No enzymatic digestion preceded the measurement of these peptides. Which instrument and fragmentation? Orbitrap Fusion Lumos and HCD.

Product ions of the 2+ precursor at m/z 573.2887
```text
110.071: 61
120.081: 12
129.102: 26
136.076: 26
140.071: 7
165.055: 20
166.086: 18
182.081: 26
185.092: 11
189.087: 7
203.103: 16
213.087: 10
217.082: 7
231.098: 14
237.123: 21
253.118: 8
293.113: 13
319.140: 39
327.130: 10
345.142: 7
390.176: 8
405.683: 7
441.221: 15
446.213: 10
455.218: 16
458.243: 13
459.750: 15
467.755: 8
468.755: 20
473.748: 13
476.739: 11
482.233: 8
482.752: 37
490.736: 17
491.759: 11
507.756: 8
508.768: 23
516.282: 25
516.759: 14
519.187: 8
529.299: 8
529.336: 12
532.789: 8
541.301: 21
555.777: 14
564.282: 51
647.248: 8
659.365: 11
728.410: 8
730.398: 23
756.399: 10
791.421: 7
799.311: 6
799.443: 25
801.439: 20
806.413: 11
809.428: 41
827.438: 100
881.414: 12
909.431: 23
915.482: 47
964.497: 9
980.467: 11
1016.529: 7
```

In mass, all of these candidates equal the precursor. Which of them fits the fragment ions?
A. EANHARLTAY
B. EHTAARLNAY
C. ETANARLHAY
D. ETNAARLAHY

D, that is, ETNAARLAHY. Matches (b and y ions) = 6 for A, 6 for B, 13 for C and 16 for D.

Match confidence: 99%
Ions assigned: b8 = 827.438; H immonium = 110.071; prec-H2O++ = 564.282; y8 = 915.482; b8-H2O = 809.428; y2 = 319.140; b9++ = 482.752; y1 = 182.081; Y immonium = 136.076; a8 = 799.443; y9++ = 508.768; y6 = 730.398; y7 = 801.439; a2 = 203.103; b2 = 231.098; y8++ = 458.243; b9-H2O++ = 473.748; y5 = 659.365; b3-H2O = 327.130; b7 = 756.399; b2-H2O = 213.087; b9 = 964.497; a7 = 728.410; y3 = 390.176; y9 = 1016.529; b3 = 345.142